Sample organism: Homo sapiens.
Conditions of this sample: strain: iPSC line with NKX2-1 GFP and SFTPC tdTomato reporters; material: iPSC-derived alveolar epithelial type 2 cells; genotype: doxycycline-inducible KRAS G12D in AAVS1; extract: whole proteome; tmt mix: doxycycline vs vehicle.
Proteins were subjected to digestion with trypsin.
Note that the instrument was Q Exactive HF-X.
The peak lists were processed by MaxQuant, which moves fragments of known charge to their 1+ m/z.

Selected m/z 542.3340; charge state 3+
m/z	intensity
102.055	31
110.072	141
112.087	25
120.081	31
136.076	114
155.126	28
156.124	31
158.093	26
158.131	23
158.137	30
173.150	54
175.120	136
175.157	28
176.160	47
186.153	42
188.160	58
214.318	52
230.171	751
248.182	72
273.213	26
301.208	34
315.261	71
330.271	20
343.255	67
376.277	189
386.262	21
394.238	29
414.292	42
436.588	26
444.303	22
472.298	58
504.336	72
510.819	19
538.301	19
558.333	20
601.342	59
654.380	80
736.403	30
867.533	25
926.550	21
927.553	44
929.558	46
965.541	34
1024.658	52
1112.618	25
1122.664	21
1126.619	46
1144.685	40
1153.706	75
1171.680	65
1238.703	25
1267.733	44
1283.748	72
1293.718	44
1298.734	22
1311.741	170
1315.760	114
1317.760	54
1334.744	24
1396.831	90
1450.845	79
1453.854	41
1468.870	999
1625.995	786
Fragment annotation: 376.277 = y1 +K(tmt), 504.336 = y2 +Q, 1024.658 = y4 +YK(tmt), 1153.706 = y5 +E, 343.255 = b1 +(tmt)-L, 472.298 = b2 +E, 601.342 = b3 +E, 315.261 = a1, 444.303 = a2, 102.055 = imm(E), 136.076 = imm(Y), 230.171 = whole tag
Proposed peptides:
1) (tmt)-LEEYK(tmt)QK(tmt), 90%
Mods: a TMT 6/10/11-plex tag on the N-terminus, a TMT 6/10/11-plex tag on K5 and a TMT 6/10/11-plex tag on K7
Chemical formula: C66[13C]12H128N13[15N]3O20
Share of listed intensity explained: 27%
Bonds covered: 5 of 6
From protein: Regulation of nuclear pre-mRNA domain-containing protein 1B (RPRD1B, Q9NQG5)
Protein positions: 276-282
Species: Homo sapiens
Observed mass: 1623.980 Da
Stretches of unproven order: Y4-K5